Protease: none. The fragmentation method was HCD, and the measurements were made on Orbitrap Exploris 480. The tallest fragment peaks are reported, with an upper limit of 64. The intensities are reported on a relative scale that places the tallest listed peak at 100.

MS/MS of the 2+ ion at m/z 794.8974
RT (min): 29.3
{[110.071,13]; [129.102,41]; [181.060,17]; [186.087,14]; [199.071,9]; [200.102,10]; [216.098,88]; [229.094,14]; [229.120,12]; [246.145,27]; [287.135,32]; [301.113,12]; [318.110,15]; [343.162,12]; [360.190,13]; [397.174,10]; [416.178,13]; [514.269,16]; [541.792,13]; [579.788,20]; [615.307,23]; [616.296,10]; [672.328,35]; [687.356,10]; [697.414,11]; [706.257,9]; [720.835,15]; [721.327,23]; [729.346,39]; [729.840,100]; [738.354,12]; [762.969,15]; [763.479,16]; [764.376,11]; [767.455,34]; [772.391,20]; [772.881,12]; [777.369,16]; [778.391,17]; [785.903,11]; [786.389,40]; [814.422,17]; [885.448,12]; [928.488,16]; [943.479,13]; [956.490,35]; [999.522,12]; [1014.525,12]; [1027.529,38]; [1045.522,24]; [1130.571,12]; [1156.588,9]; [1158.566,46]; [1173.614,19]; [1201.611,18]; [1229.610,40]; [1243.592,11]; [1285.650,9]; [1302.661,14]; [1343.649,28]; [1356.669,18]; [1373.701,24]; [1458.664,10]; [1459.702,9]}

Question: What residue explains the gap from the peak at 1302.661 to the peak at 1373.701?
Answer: The step is 71.040; alanine (A) has residue mass 71.037 and matches it.

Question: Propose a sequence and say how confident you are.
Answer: SQAEKNRAAAMANNL
Confidence in the match: almost certain, 99%

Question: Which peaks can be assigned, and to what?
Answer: 186.087 AN internal, 199.071 b2-NH3, 200.102 QA internal, 216.098 b2, 229.094 NN internal, 229.120 y2-NH3, 246.145 y2, 287.135 b3, 343.162 y3-NH3, 360.190 y3, 416.178 b4, 514.269 b10 2+, 579.788 b11 2+, 615.307 b12 2+, 672.328 b13 2+, 687.356 y13 2+, 720.835 b14-NH3 2+, 729.346 b14 2+, 786.389 prec-NH3 2+, 814.422 b7, 885.448 b8, 956.490 b9, 1027.529 b10, 1045.522 y10, 1130.571 a11, 1156.588 y11-NH3, 1158.566 b11, 1173.614 y11, 1201.611 a12, 1229.610 b12, 1302.661 y12, 1343.649 b13, 1356.669 y13-NH3, 1373.701 y13

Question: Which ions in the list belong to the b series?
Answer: b2, b3, b4, b7, b8, b9, b10, b11, b12, b13 and b14.